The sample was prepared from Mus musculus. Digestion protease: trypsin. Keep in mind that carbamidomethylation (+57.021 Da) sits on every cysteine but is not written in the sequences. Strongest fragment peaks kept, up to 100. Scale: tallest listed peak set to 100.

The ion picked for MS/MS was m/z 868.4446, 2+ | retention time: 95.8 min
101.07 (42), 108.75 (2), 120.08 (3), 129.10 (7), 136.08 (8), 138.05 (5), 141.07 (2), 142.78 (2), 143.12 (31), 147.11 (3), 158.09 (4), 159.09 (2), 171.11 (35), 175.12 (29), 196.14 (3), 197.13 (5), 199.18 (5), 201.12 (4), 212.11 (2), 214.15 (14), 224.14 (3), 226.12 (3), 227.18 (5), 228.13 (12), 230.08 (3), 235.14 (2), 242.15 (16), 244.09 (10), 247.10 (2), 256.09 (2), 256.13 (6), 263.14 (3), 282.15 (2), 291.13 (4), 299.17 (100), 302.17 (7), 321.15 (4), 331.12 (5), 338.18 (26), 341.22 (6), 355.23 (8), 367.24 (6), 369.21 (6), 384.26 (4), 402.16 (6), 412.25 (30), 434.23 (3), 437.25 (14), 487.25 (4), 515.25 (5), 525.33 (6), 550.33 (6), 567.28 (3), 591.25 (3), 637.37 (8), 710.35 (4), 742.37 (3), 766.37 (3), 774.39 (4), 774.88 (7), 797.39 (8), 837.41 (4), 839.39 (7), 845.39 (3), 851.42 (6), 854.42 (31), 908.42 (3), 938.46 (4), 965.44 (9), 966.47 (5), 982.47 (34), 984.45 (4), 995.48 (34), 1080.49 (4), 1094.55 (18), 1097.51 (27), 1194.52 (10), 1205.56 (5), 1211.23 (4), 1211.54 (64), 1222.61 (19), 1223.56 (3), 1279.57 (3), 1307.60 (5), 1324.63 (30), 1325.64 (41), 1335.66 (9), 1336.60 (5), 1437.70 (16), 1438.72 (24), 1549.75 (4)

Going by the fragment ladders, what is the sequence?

The precursor has m/z 868.4446 and charge 2+, which gives a neutral mass of 1734.875 Da.

The y ions, taken from the C-terminus, build up from water plus a proton (19.018):
y1 175.12: +156.10 = R
y2 338.18: +163.06 = Y
y3 437.25: +99.07 = V
y4 550.33: +113.08 = L/I
y5 637.37: +87.04 = S
y6 797.39: +160.02 = C(+57.02)
y7 854.42: +57.03 = G
y8 982.47: +128.05 = Q
y9 1097.51: +115.04 = D
y10 1211.54: +114.03 = N
y11 1324.63: +113.09 = L/I
y12 1437.70: +113.07 = L/I
Going from the last y ion to the whole peptide (MH+): 298.18 = a gap, left open

b series from the N-terminal end, starting value H+ (1.007):
b2 171.11: +170.10 = maybe A + V, or G + L/I; order not shown
b3 299.17: +128.06 = Q
b4 412.25: +113.08 = L/I
b5 525.33: +113.08 = L/I

Combined: [170.10 Da]QLLNDQGCSLVYR. These steps give only the mass of each gap. I and L are not distinguished.

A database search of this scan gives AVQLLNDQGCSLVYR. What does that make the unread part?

Gap 170.10 -> AV (170.106)
The peptide's calculated mass is 1734.872 Da.

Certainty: 99%
Identified fragments: 101.07 -> imm(Q), 136.08 -> imm(Y), 143.12 -> a2, 158.09 -> y1-NH3, 171.11 -> b2, 175.12 -> y1, 199.18 -> int. LL-CO, 201.12 -> int. SL, 214.15 -> int. QL-CO, 227.18 -> int. LL, 228.13 -> int. VQ, 230.08 -> int. ND, 235.14 -> int. VY-CO, 242.15 -> int. QL, 244.09 -> int. DQ, 263.14 -> int. VY, 282.15 -> b3-NH3, 299.17 -> b3, 321.15 -> y2-NH3, 338.18 -> y2, 341.22 -> int. VQL, 355.23 -> int. QLL, 384.26 -> a4, 412.25 -> b4, 437.25 -> y3, 525.33 -> b5, 550.33 -> y4, 637.37 -> y5, 710.35 -> y12-H2O²⁺, 774.39 -> y13-H2O²⁺, 774.88 -> y13-NH3²⁺, 797.39 -> y6, 854.42 -> y7, 965.44 -> y8-NH3, 982.47 -> y8, 1097.51 -> y9, 1194.52 -> y10-NH3, 1211.54 -> y10, 1307.60 -> y11-NH3, 1324.63 -> y11, 1325.64 -> y11 isotope, 1437.70 -> y12, 1438.72 -> y12 isotope